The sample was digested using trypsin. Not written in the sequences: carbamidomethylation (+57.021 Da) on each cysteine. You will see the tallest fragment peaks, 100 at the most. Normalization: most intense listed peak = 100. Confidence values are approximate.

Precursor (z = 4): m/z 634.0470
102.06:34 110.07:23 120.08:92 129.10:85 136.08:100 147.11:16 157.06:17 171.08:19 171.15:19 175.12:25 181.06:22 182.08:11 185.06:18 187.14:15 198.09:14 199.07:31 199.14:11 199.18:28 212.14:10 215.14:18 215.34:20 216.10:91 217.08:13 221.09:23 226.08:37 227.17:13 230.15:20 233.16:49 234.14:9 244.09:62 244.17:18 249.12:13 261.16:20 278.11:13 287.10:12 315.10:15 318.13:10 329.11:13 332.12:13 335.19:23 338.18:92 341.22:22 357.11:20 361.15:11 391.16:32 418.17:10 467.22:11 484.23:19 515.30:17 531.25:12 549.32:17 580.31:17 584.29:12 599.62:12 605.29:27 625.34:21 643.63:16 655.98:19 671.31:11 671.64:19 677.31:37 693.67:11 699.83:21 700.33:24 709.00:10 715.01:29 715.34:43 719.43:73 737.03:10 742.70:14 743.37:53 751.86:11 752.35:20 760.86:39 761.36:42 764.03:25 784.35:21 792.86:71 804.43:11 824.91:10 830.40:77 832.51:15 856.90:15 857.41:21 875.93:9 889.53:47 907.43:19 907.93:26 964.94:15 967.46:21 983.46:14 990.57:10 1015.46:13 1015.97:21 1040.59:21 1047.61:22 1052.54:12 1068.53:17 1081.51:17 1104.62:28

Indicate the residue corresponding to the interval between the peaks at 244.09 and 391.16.
The interval measures 147.07 and matches phenylalanine (F), residue mass 147.07.

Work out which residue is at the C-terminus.
The residue is arginine (R).

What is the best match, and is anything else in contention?
NEFLTDTKGEGIM[Oxidation]NHSYLEYR [confident]

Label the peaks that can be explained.
  175.12 y1
  338.18 y2
  467.22 y3
  580.31 y4
  743.37 y5
  830.40 y6
  967.46 y7
  484.23 y7 2+
  1081.51 y8
  671.31 y10 2+
  699.83 y11 2+
  792.86 y13 2+
  856.90 y14 2+
  907.43 y15 2+
  964.94 y16 2+
  643.63 y16 3+
  1015.46 y17 2+
  677.31 y17 3+
  715.01 y18 3+
  764.03 y19 3+
  244.09 b2
  391.16 b3
  605.29 b5
  760.86 y13-CH4SO 2+
  784.35 y13-NH3 2+
  824.91 y14-CH4SO 2+
  983.46 y17-CH4SO 2+
  226.08 b2-H2O
  216.10 a2
  187.14 internal-LT-CO
  199.07 internal-TD-H2O
  212.14 internal-TK-H2O
  215.14 internal-LT
  217.08 internal-TD
  230.15 internal-TK
  233.16 internal-FL-CO
  261.16 internal-FL
  318.13 internal-TDT
  102.06 immonium E
  110.07 immonium H
  120.08 immonium F
  136.08 immonium Y
  700.33 y11 2+ isotope
  715.34 y18 3+ isotope
  761.36 y13-CH4SO 2+ isotope
  857.41 y14 2+ isotope
  907.93 y15 2+ isotope
  1015.97 y17 2+ isotope